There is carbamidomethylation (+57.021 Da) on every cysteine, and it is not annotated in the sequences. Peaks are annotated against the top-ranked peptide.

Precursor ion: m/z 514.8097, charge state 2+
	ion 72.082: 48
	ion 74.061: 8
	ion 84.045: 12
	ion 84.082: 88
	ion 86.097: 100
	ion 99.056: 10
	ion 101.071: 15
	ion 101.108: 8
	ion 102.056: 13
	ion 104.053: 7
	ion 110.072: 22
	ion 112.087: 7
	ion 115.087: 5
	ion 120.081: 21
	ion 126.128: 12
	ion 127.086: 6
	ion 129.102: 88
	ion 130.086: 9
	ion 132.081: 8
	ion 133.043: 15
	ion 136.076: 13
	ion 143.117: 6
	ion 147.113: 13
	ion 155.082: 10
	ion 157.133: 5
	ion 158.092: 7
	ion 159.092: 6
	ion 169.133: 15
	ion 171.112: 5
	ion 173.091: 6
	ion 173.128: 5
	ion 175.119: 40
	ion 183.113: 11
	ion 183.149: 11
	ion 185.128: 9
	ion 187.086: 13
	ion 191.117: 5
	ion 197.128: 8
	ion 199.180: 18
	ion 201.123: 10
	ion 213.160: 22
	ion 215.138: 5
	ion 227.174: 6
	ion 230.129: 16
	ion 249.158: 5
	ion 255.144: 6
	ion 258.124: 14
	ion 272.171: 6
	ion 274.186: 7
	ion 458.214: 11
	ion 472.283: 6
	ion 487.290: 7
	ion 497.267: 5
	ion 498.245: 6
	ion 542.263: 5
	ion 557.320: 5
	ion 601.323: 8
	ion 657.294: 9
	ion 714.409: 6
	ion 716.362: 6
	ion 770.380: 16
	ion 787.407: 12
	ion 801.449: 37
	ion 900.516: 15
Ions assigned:
* 72.08 = immonium V
* 74.06 = immonium T
* 84.05 = immonium E-H2O
* 84.08 = immonium K-NH3
* 86.10 = immonium L/I
* 101.11 = a_1
* 102.06 = immonium E
* 112.09 = immonium R-NH3
* 158.09 = y_1-NH3
* 175.12 = y_1
* 255.14 = y_2-NH3
* 272.17 = y_2
* 472.28 = y_4
* 557.32 = b_5
* 601.32 = y_5
* 714.41 = y_6
* 801.45 = y_7
* 900.52 = y_8
Peptide call: KVSLEVTPR
Conf.: 0.99
Chemical formula: C45H81N13O14
Calculated monoisotopic mass: 1027.6026 Da
Share of listed intensity explained: 44%
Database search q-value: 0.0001
Source protein: histidine kinase (MXAN_4244, Q1D4K4)
Position in protein: 245-253
Residues whose order the peaks leave open: V6-T7

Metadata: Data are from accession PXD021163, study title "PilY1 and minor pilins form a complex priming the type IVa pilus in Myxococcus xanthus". The sample derives from Myxococcus xanthus DK 1622. Sample details: strain: DK1622 derivative. The sample was digested using trypsin. Instrument of acquisition: Q Exactive.